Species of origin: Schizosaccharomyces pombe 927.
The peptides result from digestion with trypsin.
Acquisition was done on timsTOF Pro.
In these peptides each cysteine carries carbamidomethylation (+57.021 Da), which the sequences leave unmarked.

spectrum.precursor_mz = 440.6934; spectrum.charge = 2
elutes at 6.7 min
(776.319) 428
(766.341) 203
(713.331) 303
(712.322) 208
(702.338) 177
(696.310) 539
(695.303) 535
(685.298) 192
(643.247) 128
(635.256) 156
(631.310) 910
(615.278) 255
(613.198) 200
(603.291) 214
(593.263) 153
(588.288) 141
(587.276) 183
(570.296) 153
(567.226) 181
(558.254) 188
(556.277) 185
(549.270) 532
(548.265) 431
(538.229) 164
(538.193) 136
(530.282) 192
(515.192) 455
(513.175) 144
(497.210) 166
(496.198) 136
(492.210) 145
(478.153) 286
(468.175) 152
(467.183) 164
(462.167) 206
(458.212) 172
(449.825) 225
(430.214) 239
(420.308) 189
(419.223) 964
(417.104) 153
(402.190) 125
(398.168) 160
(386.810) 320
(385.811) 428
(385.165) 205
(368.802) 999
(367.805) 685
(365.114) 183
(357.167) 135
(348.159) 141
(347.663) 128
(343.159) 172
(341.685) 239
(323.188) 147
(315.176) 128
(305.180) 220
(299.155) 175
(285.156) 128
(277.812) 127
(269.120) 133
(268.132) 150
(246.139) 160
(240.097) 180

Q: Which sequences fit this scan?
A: NAM[Oxidation]ENASK
How sure: near certain

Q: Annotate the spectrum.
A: 305.18 y3; 348.16 y6++; 398.17 b4-CH4SO; 419.22 y4; 462.17 b4; 548.27 y5; 695.30 y6; 702.34 y7-CH4SO; 766.34 y7

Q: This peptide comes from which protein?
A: ATP synthase subunit gamma, mitochondrial (atp3, O74754), residues 258 to 265.